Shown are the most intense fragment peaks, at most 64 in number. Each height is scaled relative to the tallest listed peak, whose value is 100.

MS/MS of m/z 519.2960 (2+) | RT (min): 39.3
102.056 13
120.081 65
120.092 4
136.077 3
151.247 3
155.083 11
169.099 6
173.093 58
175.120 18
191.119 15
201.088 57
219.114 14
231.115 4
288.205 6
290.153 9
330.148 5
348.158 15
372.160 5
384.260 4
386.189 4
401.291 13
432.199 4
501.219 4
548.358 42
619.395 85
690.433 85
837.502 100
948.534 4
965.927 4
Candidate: AEFAAFLLR (confident, 99%)
Elemental formula: C50H76N12O12; Source protein: S-layer homology domain-containing protein (SAMN02745219_03213, A0A1M6LQ64); Location: 652-660; Precursor neutral mass: 1036.577 Da; Order not fixed by the main ion series: A1-E2
Interpreted peaks: 102.056 immonium E, 120.081 immonium F, 173.093 a2+, 175.120 y1+, 191.119 internal FA-CO, 201.088 b2+, 219.114 internal FA, 288.205 y2+, 290.153 internal FAA, 330.148 b3-H2O+, 348.158 b3+, 384.260 y3-NH3+, 401.291 y3+, 548.358 y4+, 619.395 y5+, 690.433 y6+, 837.502 y7+, 948.534 y8-H2O+

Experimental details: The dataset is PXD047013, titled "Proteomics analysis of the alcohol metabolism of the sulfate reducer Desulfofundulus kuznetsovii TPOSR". Source organism: Desulfofundulus sp. TPOSR. The sample: strain: TPOSR (DSM 110707); genome: GCF_011393055.1; material: cells; treatment: lactate (20 mM) as electron donor; time: mid-exponential phase. Protein digestion was performed with trypsin. Mass spectrometer: Orbitrap Exploris 480. Fragmentation method: HCD.